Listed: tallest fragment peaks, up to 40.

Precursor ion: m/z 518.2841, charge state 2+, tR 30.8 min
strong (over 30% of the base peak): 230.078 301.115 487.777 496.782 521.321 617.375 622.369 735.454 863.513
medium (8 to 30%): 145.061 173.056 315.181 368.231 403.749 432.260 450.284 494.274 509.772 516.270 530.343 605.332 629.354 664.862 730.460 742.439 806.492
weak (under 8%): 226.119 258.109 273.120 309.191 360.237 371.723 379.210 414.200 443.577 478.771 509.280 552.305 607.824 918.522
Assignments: 450.284 [y3] | 521.321 [y4] | 622.369 [y5] | 735.454 [y6] | 368.231 [y6++] | 806.492 [y7] | 403.749 [y7++] | 863.513 [y8] | 432.260 [y8++] | 173.056 [b1] | 230.078 [b2] | 301.115 [b3] | 414.200 [b4] | 145.061 [a1] | 273.120 [a3] | 509.280 [p-H2O++] | 509.772 [p-NH3++]
Assignment: [Carbamyl]-EGALTAFRK [probable, 90%]
Modified residues: carbamylation on the N-terminus; Chemical formula: C45H74N14O14; Calculated monoisotopic mass: 1034.5509 Da; Error: +2.7 ppm; Explained intensity: 62%; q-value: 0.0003; Neutral mass: 1034.554 Da

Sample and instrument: Species in the dataset: Homo sapiens and Mus musculus. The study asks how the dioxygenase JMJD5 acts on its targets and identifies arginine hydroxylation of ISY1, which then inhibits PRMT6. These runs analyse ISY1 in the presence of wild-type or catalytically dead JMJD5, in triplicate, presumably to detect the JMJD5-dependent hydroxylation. The sample: genotype: JMJD5 catalytically dead mutant. Digest: trypsin. Instrument = Orbitrap Fusion Lumos; fragmentation = HCD.